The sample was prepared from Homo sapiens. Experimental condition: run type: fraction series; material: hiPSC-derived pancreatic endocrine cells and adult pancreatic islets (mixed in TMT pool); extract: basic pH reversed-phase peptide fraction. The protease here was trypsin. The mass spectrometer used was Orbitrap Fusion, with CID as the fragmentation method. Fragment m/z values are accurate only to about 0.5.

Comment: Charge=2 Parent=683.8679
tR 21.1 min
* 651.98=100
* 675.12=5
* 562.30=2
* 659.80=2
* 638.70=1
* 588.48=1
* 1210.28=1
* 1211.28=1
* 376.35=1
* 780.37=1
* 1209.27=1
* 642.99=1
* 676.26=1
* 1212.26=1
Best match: (tmt)-GLM(ox)EEGEK(tmt)
Estimated probability: 90%
Close rivals: none
Modifications: a TMT 6/10/11-plex tag on the N-terminus, oxidation on M3 and a TMT 6/10/11-plex tag on K8
Bonds covered: 1 of 7
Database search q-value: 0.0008
Protein: TATA element modulatory factor (TMF1, P82094)
Location: 557-564
Observed mass: 1365.721 Da
Labelled peaks: 675.12 [precursor-18^2+], 562.30 [y3]